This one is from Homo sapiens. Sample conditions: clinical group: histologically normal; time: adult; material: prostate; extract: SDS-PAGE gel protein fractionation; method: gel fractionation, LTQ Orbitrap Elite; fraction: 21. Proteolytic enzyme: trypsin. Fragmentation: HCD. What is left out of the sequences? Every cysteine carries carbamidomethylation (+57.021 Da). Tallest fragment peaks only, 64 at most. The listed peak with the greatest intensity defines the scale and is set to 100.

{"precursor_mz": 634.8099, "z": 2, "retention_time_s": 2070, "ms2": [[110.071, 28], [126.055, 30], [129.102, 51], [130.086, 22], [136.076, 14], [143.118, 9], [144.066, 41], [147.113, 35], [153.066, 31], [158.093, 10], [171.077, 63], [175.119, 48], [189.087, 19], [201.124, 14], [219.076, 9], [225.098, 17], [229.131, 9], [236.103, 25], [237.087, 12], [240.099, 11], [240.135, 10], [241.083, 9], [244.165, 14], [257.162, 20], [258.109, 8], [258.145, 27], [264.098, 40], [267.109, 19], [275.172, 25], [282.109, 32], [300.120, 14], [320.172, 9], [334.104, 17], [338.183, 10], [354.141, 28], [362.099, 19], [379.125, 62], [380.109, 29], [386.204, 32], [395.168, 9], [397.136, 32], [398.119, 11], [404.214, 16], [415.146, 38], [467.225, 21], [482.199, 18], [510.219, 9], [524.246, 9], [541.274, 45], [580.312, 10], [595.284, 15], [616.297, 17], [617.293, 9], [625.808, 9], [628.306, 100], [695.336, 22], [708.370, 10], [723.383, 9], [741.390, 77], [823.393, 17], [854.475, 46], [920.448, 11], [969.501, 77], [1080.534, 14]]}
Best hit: [+42.0106]-EQDLLSHEQK [99%]
Modified residues: acetylation on the N-terminus
Molecular formula: C53H85N15O21
Error: +0.6 ppm
Stretches of unproven order: E1-Q2
Ion assignments:
147.11 y(1)
275.17 y(2)
404.21 y(3)
541.27 y(4)
628.31 y(5)
741.39 y(6)
854.48 y(7)
969.50 y(8)
300.12 b(2)
415.15 b(3)
129.10 y(1)-H2O
130.09 y(1)-NH3
257.16 y(2)-H2O
258.15 y(2)-NH3
386.20 y(3)-H2O
524.25 y(4)-NH3
723.38 y(6)-H2O
1080.53 y(9)-NH3
282.11 b(2)-H2O
397.14 b(3)-H2O
398.12 b(3)-NH3
510.22 b(4)-H2O
144.07 a(1)
625.81 parent-H2O++
201.12 internal LS
225.10 internal SH
240.10 internal EQ-H2O
258.11 internal EQ
267.11 internal HE
320.17 internal LSH-H2O
338.18 internal LSH
354.14 internal SHE
395.17 internal HEQ
467.23 internal LSHE
482.20 internal SHEQ
110.07 imm(H)